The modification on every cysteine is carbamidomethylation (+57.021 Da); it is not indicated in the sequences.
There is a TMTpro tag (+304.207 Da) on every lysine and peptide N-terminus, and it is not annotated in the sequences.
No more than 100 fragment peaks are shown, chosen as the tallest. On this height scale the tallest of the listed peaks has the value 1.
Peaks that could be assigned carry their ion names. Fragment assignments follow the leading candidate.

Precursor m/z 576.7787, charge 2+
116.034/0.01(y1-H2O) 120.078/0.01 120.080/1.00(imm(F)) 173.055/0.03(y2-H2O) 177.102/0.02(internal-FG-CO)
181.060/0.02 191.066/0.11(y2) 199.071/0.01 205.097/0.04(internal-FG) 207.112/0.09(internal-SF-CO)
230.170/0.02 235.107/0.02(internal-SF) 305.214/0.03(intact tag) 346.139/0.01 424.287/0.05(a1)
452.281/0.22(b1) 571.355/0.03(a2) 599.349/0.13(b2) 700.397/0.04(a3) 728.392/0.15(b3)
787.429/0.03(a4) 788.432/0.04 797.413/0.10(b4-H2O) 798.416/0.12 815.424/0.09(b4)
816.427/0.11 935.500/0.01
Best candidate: FFESFGD
Probability: 0.98
Elemental formula: C49[13C]7H74N8[15N]2O16
Theoretical neutral mass: 1151.5460 Da
Intensity explained: 86%
Backbone bonds with an ion: 5 of 6
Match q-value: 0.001
Precursor neutral mass: 1151.543 Da
Peptide ends: one end was not made by the enzyme
Stretches of unproven order: G6-D7

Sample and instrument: Organism: Homo sapiens. Digestion of the proteins employed trypsin. Instrument and fragmentation method: Orbitrap Exploris 480, HCD.